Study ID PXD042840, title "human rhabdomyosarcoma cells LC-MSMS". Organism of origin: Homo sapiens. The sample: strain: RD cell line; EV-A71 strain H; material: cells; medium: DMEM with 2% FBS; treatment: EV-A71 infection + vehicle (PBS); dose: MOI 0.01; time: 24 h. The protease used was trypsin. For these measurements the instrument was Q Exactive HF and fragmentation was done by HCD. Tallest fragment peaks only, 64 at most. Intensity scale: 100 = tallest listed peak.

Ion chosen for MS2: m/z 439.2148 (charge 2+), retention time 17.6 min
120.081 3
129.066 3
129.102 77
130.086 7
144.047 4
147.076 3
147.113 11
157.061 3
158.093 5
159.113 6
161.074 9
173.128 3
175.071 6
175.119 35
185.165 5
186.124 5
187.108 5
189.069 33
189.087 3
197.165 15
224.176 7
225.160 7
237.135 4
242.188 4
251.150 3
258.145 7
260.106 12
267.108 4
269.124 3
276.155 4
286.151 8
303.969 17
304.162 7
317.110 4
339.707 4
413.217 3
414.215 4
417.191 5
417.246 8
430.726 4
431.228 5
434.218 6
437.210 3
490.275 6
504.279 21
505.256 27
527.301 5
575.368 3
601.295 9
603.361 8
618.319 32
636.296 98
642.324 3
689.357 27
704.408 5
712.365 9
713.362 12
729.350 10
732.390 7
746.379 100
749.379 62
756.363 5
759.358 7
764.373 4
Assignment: MGANSLER [near certain, 99%]
PTMs: none
Intensity explained: 38%
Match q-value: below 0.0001
From protein: Heterogeneous nuclear ribonucleoprotein M (HNRNPM, P52272)
Species: Homo sapiens
Measured neutral mass: 876.415 Da
Order not fixed by the main ion series: none
Fragment ions: 175.119 y1 +R, 304.162 y2 +E, 417.246 y3 +L, 504.279 y4 +S, 618.319 y5 +N, 689.357 y6 +A, 746.379 y7 +G, 189.069 b2 +MG, 260.106 b3 +A, 158.093 y1-NH3, 286.151 y2-H2O, 601.295 y5-NH3, 729.350 y7-NH3, 161.074 a2